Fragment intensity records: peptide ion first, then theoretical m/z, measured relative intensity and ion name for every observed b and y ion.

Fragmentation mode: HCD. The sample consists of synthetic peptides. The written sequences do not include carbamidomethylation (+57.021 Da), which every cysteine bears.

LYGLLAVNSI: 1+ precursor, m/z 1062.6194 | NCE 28
```
<219.134, 41> (y2)
<277.155, 101> (b2)
<333.177, 208> (y3)
<334.176, 731> (b3)
<432.245, 84> (y4)
<447.260, 818> (b4)
<503.282, 150> (y5)
<560.344, 366> (b5)
<616.366, 141> (y6)
<631.381, 1000> (b6)
<729.451, 22> (y7)
<730.450, 523> (b7)
<786.472, 48> (y8)
<844.493, 119> (b8)
<931.525, 144> (b9)
<949.535, 17> (y9)
```

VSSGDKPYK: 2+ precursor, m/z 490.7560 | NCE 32
```
<147.113, 302> (y1)
<187.108, 443> (b2)
<310.176, 94> (y2)
<354.190, 74> (y6++)
<397.706, 472> (y7++)
<407.229, 603> (y3)
<441.222, 677> (y8++)
<535.324, 335> (y4)
<574.283, 32> (b6)
<650.351, 68> (y5)
<671.336, 24> (b7)
<707.372, 274> (y6)
<794.404, 922> (y7)
<834.399, 48> (b8)
<881.436, 1000> (y8)
```

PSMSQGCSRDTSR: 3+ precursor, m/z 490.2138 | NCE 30
```
<175.119, 47> (y1)
<185.092, 103> (b2)
<262.151, 12> (y2)
<316.133, 5> (b3)
<361.183, 4> (y6++)
<363.199, 70> (y3)
<403.165, 5> (b4)
<469.709, 58> (y8++)
<478.226, 10> (y4)
<533.738, 57> (y9++)
<577.254, 312> (y10++)
<642.775, 481> (y11++)
<647.761, 4> (b12++)
<686.291, 1000> (y12++)
```

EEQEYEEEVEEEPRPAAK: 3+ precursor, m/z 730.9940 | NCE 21
```
<147.113, 5> (y1)
<259.092, 119> (b2)
<320.200, 35> (y6++)
<384.722, 40> (y7++)
<386.240, 11> (y4)
<387.151, 47> (b3)
<449.243, 36> (y8++)
<513.764, 139> (y9++)
<516.194, 44> (b4)
<563.299, 95> (y10++)
<627.820, 197> (y11++)
<639.394, 34> (y6)
<679.257, 28> (b5)
<692.341, 430> (y12++)
<756.862, 923> (y13++)
<768.436, 12> (y7)
<808.300, 10> (b6)
<838.394, 1000> (y14++)
<897.479, 13> (y8)
<902.915, 497> (y15++)
<966.945, 226> (y16++)
<1022.935, 4> (b17++)
<1026.521, 14> (y9)
<1031.466, 9> (y17++)
<1066.385, 4> (b8)
<1165.453, 6> (b9)
```

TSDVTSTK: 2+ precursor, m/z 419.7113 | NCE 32
```
<147.113, 1000> (y1)
<189.087, 441> (b2)
<248.160, 367> (y2)
<304.114, 76> (b3)
<335.193, 252> (y3)
<369.187, 78> (y7++)
<436.240, 465> (y4)
<535.309, 395> (y5)
<650.336, 628> (y6)
<737.368, 648> (y7)
```